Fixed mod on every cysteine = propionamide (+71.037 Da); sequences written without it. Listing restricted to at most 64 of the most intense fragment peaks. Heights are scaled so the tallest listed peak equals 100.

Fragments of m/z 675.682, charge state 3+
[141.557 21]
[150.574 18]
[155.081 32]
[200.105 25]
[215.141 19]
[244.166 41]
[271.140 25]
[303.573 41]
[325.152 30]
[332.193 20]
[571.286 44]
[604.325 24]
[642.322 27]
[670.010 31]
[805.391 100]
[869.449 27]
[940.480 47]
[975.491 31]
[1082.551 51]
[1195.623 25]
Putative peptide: QAAASATQTIAAAQHATSTPK
Confidence in the match: very likely, 90%
Other candidates: none
Mods: none; Formula: C84H141N27O31; Bond coverage: 8 of 20; Protein: Talin 1 (TLN1, A0AAA9RW41); Location: 940-960; Species: Bos taurus; Precursor neutral mass: 2024.024 Da; Residues the ladder does not order: Q1-A2, A4-T9, Q14-H15, A16-T19, P20-K21
Peak assignments: b2 = 200.105, y2 = 244.166, b3 = 271.140, b4-NH3 = 325.152, y6 = 604.325, p-NH3^3+ = 670.010, y8 = 869.449, y9 = 940.480, y11 = 1082.551, y12 = 1195.623

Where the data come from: The material is from Bos taurus. The sample: strain: German Holstein; material: kidney cortex and medulla; medium: total mixed ration, 15% crude protein. The digestion used trypsin. The peptides were measured on Q Exactive HF.